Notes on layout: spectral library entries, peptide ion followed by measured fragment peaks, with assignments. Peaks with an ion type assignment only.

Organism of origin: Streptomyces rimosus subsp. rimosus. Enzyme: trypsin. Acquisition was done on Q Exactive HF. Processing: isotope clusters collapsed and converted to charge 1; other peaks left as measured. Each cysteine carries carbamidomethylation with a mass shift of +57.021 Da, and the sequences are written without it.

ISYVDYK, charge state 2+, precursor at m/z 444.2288
* 72.082	11 V immonium
* 84.082	6 K-NH3 immonium
* 86.097	100 L/I immonium
* 129.103	9 y(1)-H2O
* 130.087	3 y(1)-NH3
* 136.076	10 Y immonium
* 147.113	10 y(1)
* 173.129	7 a(2)
* 201.124	5 b(2)
* 223.109	3 int(SY-CO)
* 235.145	2 int(YV-CO)
* 251.104	6 int(SY)
* 263.141	1 int(YV)
* 292.167	1 y(2)-H2O
* 310.177	14 y(2)
* 378.168	4 int(YVD)
* 425.205	6 y(3)
* 465.199	3 int(SYVD)
* 524.275	3 y(4)
* 687.337	3 y(5)
Certainty: secure

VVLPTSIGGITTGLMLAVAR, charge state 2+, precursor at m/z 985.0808
* 143.118	4 int(IG-CO)
* 171.113	7 int(IG)
* 171.150	11 a(2)
* 173.129	1 int(SI-CO)
* 175.120	5 y(1)
* 181.098	3 int(PT-H2O)
* 183.149	1 int(LP-CO)
* 199.108	6 int(PT)
* 199.145	26 b(2)
* 201.124	1 int(SI)
* 211.145	2 int(LP)
* 246.157	4 y(2)
* 268.130	14 int(PTS-H2O)
* 286.141	10 int(PTS)
* 312.192	2 int(LPT)
* 312.229	5 b(3)
* 315.166	2 int(SIGG)
* 345.225	3 y(3)
* 399.224	6 int(LPTS)
* 416.260	5 y(4)
* 456.249	1 int(PTSIG)
* 513.266	2 int(PTSIGG)
* 529.349	3 y(5)
* 579.351	5 b(6)-H2O
* 597.363	3 b(6)
* 660.388	5 y(6)
* 773.472	3 y(7)
* 820.470	2 y(17)-H2O²⁺
* 830.493	14 y(8)
* 931.540	15 y(9)
* 1014.570	1 y(10)-H2O
* 1032.590	44 y(10)
* 1145.674	9 y(11)
* 1202.695	25 y(12)
* 1241.696	3 y(13)-H2O
* 1259.717	100 y(13)
* 1372.802	22 y(14)
* 1459.833	20 y(15)
* 1560.883	10 y(16)
* 1639.935	2 y(17)-H2O
* 1657.935	67 y(17)
* 1753.008	1 y(18)-H2O
* 1771.018	10 y(18)
Certainty: secure